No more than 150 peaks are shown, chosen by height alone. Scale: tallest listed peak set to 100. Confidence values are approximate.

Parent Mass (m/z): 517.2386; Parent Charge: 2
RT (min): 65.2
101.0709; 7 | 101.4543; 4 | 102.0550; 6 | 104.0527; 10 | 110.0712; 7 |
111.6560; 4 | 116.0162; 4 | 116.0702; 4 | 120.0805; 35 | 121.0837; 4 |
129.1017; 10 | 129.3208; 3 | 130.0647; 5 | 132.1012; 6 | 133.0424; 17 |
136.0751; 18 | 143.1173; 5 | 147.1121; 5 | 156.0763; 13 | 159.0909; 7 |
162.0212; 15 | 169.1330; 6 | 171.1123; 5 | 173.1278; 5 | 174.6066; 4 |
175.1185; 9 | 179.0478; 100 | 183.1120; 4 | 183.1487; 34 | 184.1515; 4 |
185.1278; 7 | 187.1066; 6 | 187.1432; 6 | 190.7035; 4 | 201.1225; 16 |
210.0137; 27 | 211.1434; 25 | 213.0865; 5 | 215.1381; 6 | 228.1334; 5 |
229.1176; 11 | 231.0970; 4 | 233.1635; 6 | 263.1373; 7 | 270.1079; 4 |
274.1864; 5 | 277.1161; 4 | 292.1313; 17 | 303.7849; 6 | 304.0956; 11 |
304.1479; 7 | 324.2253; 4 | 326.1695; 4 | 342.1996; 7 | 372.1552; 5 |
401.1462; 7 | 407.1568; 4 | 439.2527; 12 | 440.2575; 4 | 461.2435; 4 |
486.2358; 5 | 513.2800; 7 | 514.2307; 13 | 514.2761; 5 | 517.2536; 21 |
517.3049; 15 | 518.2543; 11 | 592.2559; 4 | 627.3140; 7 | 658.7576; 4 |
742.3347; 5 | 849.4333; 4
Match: MGDPIIDLC[Carbamidomethyl]
Match confidence: very high, 99%
Close rivals: nothing close
Modified residues: carbamidomethylation on C9; Elemental formula: C43H72N10O15S2; Mass error: +0.6 ppm; Share of listed intensity explained: 33%; Backbone bonds with an ion: 6 of 8; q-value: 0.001; Measured neutral mass: 1032.463 Da; Termini: one end was not made by the enzyme
Assigned peaks:
mz,ion
179.0478,y1
292.1313,y2
133.0424,imm C(cam)
514.2307,b5
439.2527,int DPII
304.0956,b3
104.0527,imm M
627.3140,b6
401.1462,b4
342.1996,int IID
486.2358,a5
742.3347,b7
324.2253,int PII
326.1695,int DPI
407.1568,y3
270.1079,int GDP
440.2575,int DPII iso1

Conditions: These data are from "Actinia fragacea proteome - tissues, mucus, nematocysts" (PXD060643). Biological source: Actinia fragacea. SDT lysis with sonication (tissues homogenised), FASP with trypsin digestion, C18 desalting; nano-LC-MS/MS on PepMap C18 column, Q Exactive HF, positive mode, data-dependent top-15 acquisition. Conditions of this sample: extract: SDT buffer protein extract, trypsin digest. Digestion enzyme: trypsin. Fragmentation by HCD; spectra measured on Q Exactive HF.